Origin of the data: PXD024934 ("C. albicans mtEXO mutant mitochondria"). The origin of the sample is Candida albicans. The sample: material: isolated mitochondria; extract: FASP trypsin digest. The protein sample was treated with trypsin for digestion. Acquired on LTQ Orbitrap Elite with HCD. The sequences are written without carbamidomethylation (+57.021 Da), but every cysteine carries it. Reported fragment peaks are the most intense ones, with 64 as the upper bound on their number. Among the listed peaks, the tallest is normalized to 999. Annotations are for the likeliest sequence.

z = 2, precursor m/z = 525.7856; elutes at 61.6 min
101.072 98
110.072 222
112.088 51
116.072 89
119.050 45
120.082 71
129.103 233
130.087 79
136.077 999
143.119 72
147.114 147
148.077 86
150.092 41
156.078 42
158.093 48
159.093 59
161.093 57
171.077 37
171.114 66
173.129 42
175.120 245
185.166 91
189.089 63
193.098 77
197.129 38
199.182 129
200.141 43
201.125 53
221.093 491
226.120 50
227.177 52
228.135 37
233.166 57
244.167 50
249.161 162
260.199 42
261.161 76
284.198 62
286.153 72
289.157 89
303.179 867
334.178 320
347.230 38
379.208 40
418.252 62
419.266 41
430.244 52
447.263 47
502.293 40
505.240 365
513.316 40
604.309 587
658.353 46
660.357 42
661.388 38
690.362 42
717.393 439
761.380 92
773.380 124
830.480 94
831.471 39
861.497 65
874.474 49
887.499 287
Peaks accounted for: y1 +R 175.12, y2 +Q 303.18, y4 +SD 505.24, y5 +V 604.31, y6 +L 717.39, y7 +L 830.48, y8 +G 887.50, b2 +YG 221.09, b3 +L 334.18, b4 +L 447.26, y1-NH3 158.09, y2-NH3 286.15, a2 193.10, a4 419.27, internal GL-CO 143.12, internal GL 171.11, internal LL-CO 199.18, internal LL 227.18, internal GLL 284.20, imm(Q) 101.07, imm(R-NH3) 112.09, imm(Y) 136.08
First choice: YGLLVSDQR
Probability correct: 99%
Other candidates: none found
Formula: C46H75N13O15
Error: +5.8 ppm
Bonds covered: 7 of 8
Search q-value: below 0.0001
Neutral mass: 1049.557 Da
Order taken from the database: S6-D7